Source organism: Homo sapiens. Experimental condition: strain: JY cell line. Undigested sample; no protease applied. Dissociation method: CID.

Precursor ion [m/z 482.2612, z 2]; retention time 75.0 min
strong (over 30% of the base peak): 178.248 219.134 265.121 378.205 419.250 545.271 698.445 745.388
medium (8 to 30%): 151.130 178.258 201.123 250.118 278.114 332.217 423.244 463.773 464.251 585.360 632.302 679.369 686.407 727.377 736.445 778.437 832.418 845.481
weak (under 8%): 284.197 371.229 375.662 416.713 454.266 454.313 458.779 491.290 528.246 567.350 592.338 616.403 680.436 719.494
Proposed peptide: NYPGLSISL 99%
Formula: C44H70N10O14 | Precursor error: +0.6 ppm | Explained intensity: 51% | Protein match: Delta(3,5)-Delta(2,4)-dienoyl-CoA isomerase, mitochondrial (ECH1, Q13011) | Species: Homo sapiens | Neutral mass: 962.508 Da | Stretches of unproven order: N1-Y2, P3-L5
Annotation: 545.27 is b5 | 419.25 is y4 | 745.39 is b7 | 219.13 is y2 | 332.22 is y3 | 686.41 is y7 | 632.30 is b6 | 832.42 is b8 | 250.12 is a2 | 727.38 is b7-H2O | 278.11 is b2 | 201.12 is y2-H2O | 528.25 is b5-NH3
Likely co-fragmented peptide: ALVSTIIM(ox)V [z=2] - 265.12 is y2 | 284.20 is b3 | 371.23 is b4 | 378.21 is y3 | 491.29 is y4 | 585.36 is b6 | 592.34 is y5 | 679.37 is y6 | 698.45 is b7 | 778.44 is y7 | 845.48 is b8